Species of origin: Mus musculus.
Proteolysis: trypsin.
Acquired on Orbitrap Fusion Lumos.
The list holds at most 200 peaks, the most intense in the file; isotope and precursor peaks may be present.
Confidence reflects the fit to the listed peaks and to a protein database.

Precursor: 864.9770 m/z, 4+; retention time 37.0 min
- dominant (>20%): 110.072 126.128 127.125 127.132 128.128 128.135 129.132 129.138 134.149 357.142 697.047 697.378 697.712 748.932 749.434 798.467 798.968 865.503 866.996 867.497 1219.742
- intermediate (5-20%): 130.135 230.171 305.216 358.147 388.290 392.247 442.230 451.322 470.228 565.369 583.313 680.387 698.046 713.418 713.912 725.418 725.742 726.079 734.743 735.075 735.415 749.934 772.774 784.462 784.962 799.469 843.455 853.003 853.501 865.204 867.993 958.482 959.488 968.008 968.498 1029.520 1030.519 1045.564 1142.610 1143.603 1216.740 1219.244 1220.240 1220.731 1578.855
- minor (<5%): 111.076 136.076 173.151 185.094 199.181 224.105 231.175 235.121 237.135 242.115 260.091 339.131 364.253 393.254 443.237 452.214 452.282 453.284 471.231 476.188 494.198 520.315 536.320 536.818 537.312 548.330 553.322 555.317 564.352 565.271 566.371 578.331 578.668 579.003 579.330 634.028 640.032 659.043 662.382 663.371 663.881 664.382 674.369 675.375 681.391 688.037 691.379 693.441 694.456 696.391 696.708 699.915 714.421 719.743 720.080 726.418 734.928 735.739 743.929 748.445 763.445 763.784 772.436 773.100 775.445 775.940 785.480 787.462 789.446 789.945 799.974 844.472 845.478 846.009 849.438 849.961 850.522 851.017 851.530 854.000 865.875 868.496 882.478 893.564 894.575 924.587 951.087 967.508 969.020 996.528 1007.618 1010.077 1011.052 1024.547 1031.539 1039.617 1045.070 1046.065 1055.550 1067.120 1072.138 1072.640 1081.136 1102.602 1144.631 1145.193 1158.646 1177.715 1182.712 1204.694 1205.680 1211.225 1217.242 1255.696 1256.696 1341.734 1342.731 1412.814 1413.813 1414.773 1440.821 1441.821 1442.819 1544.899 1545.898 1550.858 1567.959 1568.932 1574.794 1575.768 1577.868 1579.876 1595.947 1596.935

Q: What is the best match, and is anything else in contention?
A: [TMTpro]-SPGQLQRPTGVAVHPSGDIIIADYDNK[TMTpro] (0.99)

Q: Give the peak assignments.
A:
126.128: tag reporter
127.125: tag reporter
697.378: b_18+++ isotope
129.138: tag reporter
128.135: tag reporter
128.128: tag reporter
129.132: tag reporter
127.132: tag reporter
798.968: b_13++ isotope
798.467: b_13++
110.072: Imm-H
697.047: b_18+++
867.497: b_14++ isotope
134.149: tag reporter
697.712: b_18+++ 2nd isotope
749.434: b_12++ isotope
357.142: int(PSGD)
748.932: b_12++
866.996: b_14++
799.469: b_13++ 2nd isotope
867.993: b_14++ 2nd isotope
565.369: y_2
735.415: b_19+++ 2nd isotope
1029.520: y_6
698.046: b_18+++ 3rd isotope
735.075: b_19+++ isotope
451.322: y_1
843.455: y_4
680.387: y_3
305.216: intact tag
958.482: y_5
749.934: b_12++ 2nd isotope
470.228: int(PSGDI)
1142.610: y_7
1030.519: y_6 isotope
1045.564: b_18++ isotope
713.418: b_11++
392.247: b_1
130.135: tag reporter
734.743: b_19+++
358.147: int(PSGD) isotope
772.774: b_20+++ isotope
583.313: int(PSGDII)
959.488: y_5 isotope
578.331: b_14+++
578.668: b_14+++ isotope
1045.070: b_18++
868.496: b_14++ 3rd isotope
1046.065: b_18++ 2nd isotope
799.974: b_13++ 3rd isotope
471.231: int(PSGDI) isotope
566.371: y_2 isotope
136.076: Imm-Y
789.945: b_13-H2O++ isotope
242.115: int(PSG)
789.446: b_13-H2O++
1255.696: y_8
536.818: b_7++ isotope
663.881: b_10++
772.436: b_20+++
1595.947: b_13
536.320: b_7++
111.076: Imm-H isotope
681.391: y_3 isotope
224.105: int(PSG-H2O)
664.382: b_10++ isotope
674.369: b_4
579.003: b_14+++ 2nd isotope
1256.696: y_8 isotope
663.371: y_3-NH3
393.254: b_1 isotope
1205.680: b_21-H2O++
364.253: a_1
260.091: int(SGD)
787.462: b_5
675.375: b_4 isotope
662.382: y_3-H2O
548.330: y_2-NH3

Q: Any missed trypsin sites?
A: Count: 0.

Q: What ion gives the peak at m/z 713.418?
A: The peak at m/z 713.418 is b_11++: the first 11 residues (SPGQLQRPTGV), charge 2+.

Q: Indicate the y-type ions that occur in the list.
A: y1, y2, y3, y4, y5, y6, y7 and y8.

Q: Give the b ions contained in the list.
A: b1, b4, b5, b7, b10, b11, b12, b13, b14, b18, b19 and b20.